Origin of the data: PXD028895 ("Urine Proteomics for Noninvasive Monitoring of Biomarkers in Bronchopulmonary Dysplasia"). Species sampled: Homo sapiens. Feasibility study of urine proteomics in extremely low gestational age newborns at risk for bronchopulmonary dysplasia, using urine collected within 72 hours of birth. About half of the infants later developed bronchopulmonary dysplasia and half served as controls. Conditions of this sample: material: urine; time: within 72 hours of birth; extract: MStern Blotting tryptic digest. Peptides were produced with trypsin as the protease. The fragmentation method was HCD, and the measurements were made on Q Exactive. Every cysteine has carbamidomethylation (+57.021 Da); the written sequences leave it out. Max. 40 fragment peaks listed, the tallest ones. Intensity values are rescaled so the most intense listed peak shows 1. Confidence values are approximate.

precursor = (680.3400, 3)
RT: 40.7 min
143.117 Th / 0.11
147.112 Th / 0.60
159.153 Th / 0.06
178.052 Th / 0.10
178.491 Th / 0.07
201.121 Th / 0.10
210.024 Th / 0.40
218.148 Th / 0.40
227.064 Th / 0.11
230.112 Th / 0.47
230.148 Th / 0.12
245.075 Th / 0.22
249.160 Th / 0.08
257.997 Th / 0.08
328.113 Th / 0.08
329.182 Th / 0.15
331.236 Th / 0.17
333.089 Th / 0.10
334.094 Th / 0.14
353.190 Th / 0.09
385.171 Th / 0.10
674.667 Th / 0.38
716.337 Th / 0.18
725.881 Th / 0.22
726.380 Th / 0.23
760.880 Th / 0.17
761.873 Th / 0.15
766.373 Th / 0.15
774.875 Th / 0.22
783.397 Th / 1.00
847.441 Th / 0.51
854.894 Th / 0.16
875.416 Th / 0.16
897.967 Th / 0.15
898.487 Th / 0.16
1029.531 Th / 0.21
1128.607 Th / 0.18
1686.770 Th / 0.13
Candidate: [+27.9949]-SETKDLLFRDDTVCLAK (confidence 0.70); alternatively S[+27.9949]ETKDLLFRDDTVCLAK (confidence 0.15)
The peaks do not settle the modification site.
Protein match: Serotransferrin (TF, P02787)
Protein's organism: Homo sapiens
Fragment ions for the leading candidate: {"147.112": "y_1", "218.148": "y_2", "725.881": "y_12++", "783.397": "y_13++", "847.441": "y_14++", "897.967": "y_15++", "245.075": "b_2", "774.875": "b_13++", "854.894": "b_14++", "201.121": "y_2-NH3", "227.064": "b_2-H2O", "328.113": "b_3-H2O", "716.337": "b_12-H2O++", "674.667": "p-NH3+++", "230.148": "int. TK", "726.380": "y_12++ 13C"}